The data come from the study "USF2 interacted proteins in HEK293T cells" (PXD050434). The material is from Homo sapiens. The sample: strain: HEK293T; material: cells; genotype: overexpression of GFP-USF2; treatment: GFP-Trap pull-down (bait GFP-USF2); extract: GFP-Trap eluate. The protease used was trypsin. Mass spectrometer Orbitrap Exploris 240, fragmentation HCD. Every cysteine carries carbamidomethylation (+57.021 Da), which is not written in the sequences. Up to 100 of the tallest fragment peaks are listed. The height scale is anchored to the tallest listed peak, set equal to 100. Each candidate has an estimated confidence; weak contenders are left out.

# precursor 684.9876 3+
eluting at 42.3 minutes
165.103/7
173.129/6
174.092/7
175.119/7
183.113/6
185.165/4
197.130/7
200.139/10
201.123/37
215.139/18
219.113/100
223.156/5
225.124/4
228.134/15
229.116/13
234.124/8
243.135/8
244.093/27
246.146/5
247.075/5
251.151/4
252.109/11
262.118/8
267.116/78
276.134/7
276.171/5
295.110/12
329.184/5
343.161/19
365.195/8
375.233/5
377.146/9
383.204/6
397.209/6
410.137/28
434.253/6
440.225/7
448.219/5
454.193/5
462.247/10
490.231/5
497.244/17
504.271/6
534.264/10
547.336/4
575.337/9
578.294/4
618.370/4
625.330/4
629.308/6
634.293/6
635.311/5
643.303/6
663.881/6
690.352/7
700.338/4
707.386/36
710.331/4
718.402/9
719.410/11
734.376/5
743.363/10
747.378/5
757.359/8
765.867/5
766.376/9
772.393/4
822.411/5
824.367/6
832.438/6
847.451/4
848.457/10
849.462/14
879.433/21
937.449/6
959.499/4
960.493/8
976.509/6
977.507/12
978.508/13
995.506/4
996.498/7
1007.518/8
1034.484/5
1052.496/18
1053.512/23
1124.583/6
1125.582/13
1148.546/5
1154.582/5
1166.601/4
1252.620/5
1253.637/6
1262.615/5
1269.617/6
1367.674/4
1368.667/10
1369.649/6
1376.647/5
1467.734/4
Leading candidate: YMDINFDFKGDPIGGHIN - high
Modifications: none
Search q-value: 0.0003
Protein's organism: Homo sapiens
Peptide ends: one end was not made by the enzyme
Residues the ladder does not order: Y1-M2, N5-F6, P12-I13, I17-N18
Interpreted peaks: 267.116 (a2); 707.386 (y7); 410.137 (b3); 879.433 (y9); 343.161 (internal-DIN); 497.244 (y5); 228.134 (y2-H2O); 229.116 (y2-NH3); 295.110 (b2); 252.109 (internal-GGH); 462.247 (internal-PIGGH); 377.146 (internal-NFD); 365.195 (y3-H2O); 1007.518 (y10); 757.359 (y14-NH3++); 690.352 (y7-NH3); 440.225 (y4); 1269.617 (y12); 383.204 (y3); 504.271 (y10++); 246.146 (y2); 635.311 (y12++); 490.231 (internal-DINF); 822.411 (y8); 765.867 (y14++); 1154.582 (y11); 448.219 (internal-DFKG); 700.338 (y13-NH3++)